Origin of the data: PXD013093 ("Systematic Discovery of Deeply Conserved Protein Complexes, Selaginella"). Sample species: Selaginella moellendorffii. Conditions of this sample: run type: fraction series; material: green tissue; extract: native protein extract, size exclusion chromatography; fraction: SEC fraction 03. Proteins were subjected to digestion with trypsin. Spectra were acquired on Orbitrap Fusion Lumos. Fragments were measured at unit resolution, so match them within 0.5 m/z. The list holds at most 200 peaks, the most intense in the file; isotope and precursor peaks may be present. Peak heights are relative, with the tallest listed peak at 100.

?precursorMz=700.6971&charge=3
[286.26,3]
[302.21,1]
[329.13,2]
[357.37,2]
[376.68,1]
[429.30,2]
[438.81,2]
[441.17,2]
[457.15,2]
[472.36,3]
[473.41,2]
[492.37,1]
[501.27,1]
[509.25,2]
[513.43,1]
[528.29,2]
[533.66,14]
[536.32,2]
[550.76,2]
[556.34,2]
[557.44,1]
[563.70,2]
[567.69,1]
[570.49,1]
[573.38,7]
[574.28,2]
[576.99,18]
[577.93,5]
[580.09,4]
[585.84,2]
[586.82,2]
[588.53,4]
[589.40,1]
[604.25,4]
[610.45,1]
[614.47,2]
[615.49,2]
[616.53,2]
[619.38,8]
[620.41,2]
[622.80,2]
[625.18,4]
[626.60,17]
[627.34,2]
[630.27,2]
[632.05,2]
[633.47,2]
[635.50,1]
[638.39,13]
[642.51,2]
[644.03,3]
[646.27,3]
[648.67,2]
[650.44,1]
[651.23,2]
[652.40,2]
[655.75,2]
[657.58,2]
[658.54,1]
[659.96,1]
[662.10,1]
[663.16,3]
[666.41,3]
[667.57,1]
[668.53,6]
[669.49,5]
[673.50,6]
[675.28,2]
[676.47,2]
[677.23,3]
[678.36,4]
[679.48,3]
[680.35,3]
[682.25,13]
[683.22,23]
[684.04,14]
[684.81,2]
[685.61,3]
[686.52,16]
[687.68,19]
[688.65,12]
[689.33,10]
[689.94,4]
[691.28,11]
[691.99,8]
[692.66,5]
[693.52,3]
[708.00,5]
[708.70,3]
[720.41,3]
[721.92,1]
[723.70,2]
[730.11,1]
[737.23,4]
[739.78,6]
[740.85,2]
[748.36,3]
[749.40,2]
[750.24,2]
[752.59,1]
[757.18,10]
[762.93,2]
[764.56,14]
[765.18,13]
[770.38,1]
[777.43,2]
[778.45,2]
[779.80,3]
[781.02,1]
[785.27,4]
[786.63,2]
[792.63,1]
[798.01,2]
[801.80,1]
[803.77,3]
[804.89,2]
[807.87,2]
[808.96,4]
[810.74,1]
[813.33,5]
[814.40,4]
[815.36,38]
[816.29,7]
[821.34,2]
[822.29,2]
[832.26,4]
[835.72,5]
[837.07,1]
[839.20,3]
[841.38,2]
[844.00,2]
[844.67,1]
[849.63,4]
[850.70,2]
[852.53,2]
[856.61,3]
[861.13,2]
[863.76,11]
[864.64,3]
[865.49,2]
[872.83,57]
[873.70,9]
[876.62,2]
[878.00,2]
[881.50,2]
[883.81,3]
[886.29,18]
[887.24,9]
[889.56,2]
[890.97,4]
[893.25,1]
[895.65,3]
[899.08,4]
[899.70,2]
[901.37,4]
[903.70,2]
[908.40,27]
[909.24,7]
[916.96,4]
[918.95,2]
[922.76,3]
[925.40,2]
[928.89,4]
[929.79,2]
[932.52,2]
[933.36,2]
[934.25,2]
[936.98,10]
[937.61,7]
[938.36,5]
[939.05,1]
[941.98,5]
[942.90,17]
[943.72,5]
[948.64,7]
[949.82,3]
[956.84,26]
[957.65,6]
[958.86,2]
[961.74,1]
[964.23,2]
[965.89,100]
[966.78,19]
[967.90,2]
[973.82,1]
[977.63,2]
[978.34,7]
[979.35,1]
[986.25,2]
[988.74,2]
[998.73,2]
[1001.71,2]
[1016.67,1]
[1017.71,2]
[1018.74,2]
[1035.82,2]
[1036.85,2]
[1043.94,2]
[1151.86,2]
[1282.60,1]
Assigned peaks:
- y(17)++, 965.89
- y(15)++, 872.83
- y(14)++ or y(7), 815.36
- y(16)++, 908.40
- y(17)-H2O++, 956.84
- y(6), 687.68
- y(10)++, 576.99
- y(11)++, 626.60
- b(7), 686.52
- y(13)++, 764.56
- y(9)++, 533.66
- y(15)-H2O++, 863.76
- b(14)++, 757.18
- b(6), 573.38
- b(9), 948.64
- y(5), 588.53
- b(8), 849.63
- b(5), 472.36
- b(3), 286.26
- b(9) isotope, 949.82
- b(6) isotope, 574.28
- b(8) isotope, 850.70
- y(5) isotope, 589.40
Top hit: GLDADTLYVSHIQVNQAQK, 99%
Calculated monoisotopic mass: 2099.0647 Da
Explained intensity: 39%
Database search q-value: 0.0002
Measured neutral mass: 2099.069 Da